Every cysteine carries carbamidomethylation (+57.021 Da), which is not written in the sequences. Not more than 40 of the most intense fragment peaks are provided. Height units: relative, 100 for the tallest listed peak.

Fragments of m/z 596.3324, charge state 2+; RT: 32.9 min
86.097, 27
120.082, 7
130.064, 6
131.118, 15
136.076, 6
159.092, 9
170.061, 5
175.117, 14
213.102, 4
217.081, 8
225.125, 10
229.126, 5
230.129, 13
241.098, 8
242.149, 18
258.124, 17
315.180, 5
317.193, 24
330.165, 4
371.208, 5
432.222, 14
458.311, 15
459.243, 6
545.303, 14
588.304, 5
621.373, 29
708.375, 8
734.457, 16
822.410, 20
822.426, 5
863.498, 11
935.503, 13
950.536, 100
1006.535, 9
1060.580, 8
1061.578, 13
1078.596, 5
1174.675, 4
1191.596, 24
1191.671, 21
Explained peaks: 175.117 y1, 458.311 y4, 621.373 y5, 734.457 y6, 863.498 y7, 950.536 y8, 1078.596 y9, 242.149 b2, 1060.580 y9-H2O, 1061.578 y9-NH3, 225.125 b2-NH3, 1191.671 precursor, 217.081 int. SE, 330.165 int. SEI, 86.097 imm(L/I), 136.076 imm(Y)
Possible peptides:
  LQSEIYGLIR: very likely
Chemical formula: C54H90N14O16
Share of listed intensity explained: 56%
Backbone bonds with an ion: 7 of 9
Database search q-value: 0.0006
Neutral mass: 1190.650 Da

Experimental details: Organism: Schistosoma haematobium. Sample conditions: run type: fraction series; strain: Egyptian strain; extract: OFFGEL fraction, trypsin digest; fraction: 10. Protein cleavage by trypsin. Mass spectrometer used: TripleTOF 5600.